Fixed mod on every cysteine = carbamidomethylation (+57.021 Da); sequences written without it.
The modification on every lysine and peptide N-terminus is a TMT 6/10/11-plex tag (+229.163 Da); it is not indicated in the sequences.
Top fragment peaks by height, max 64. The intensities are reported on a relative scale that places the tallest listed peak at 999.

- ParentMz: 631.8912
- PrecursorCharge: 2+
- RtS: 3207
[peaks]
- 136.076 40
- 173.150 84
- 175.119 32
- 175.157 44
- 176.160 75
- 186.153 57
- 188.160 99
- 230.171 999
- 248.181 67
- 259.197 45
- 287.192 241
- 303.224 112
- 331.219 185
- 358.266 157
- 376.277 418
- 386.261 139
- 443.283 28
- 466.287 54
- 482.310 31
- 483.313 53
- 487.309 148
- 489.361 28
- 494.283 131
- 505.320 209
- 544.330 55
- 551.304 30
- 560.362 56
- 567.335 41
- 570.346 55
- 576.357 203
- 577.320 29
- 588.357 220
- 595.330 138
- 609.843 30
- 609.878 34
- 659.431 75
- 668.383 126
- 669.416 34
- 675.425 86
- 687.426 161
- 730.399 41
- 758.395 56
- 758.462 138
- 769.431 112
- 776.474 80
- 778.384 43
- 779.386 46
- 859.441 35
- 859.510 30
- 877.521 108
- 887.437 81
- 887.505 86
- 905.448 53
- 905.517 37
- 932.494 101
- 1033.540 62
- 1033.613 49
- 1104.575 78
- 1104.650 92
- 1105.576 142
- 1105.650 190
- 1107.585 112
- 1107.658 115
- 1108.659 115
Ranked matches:
  GVTTVAEK [near certain]
PTMs: only the fixed ones
Chemical formula: C50[13C]8H101N11[15N]2O17
Monoisotopic mass: 1261.7647 Da
Error: +2.5 ppm
Share of listed intensity explained: 54%
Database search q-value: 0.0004
Neutral mass: 1261.768 Da
Assignments: 230.17 whole tag, 376.28 y1, 287.19 b1, 588.36 b4, 505.32 y2, 576.36 y3, 687.43 b5, 358.27 a2, 487.31 b3, 386.26 b2, 758.46 b6, 877.52 y6, 887.51 b7, 675.43 y4, 776.47 y5, 659.43 a5, 560.36 a4, 570.35 b4-H2O, 259.20 a1, 669.42 b5-H2O, 859.51 y6-H2O

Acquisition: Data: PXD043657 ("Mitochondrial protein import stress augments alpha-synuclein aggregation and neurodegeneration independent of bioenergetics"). Biological source: Mus musculus. The sample: material: spinal cord, Triton X-100 insoluble fraction; extract: 0.5% Triton X-100 insoluble fraction. Proteolysis: trypsin. Spectrometer: Orbitrap Fusion Lumos.